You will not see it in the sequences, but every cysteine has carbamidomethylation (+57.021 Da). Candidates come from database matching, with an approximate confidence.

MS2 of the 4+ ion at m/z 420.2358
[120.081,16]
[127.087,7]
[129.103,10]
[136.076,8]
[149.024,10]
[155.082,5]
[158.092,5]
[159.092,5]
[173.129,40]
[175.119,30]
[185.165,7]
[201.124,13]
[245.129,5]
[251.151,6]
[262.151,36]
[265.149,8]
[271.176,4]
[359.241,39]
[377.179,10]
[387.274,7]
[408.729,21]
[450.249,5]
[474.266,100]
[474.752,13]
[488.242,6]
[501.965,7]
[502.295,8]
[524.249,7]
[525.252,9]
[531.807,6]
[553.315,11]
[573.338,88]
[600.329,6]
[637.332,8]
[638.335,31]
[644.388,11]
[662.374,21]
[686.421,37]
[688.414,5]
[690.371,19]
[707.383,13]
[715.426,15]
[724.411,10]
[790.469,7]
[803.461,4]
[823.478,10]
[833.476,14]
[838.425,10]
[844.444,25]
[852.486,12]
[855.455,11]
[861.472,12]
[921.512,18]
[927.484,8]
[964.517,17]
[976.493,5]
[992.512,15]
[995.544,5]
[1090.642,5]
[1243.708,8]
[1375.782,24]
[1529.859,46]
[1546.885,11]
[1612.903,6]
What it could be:
1. MK(+43.01)ERPIGHLVDALR	70%
2. (+43.01)-MKERPIGHLVDALR	15%
From protein: 3-phosphoshikimate 1-carboxyvinyltransferase (aroA, A0AAW6S159); Location: 121-134; Protein's organism: Enterobacter cloacae; Precursor neutral mass: 1676.914 Da
Ions assigned under the best match:
158.092,y1-NH3
175.119,y1
251.151,int HL
271.176,y2-NH3
359.241,y3
474.266,y4
488.242,b8-NH3 2+
573.338,y5
686.421,y6
823.478,y7
838.425,b7-NH3
855.455,b7
964.517,a8
992.512,b8
1090.642,y10
1375.782,y12
1529.859,y13-NH3
1546.885,y13

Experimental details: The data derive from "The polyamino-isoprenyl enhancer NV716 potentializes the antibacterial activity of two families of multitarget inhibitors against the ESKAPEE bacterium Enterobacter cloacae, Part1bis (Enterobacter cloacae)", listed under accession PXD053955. The sample was taken from Enterobacter cloacae. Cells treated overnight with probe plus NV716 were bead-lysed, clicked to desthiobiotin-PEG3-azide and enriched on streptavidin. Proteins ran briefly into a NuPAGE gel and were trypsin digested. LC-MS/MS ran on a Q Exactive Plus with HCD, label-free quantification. Recorded for this sample: strain: ATCC 23355; material: cell lysate; extract: streptavidin enrichment of click-labelled proteins. The peptides come from proteins digested with trypsin. The measurements were made on Q Exactive Plus. Multiply charged fragments may be listed at their singly charged m/z, since the data were charge-deconvoluted.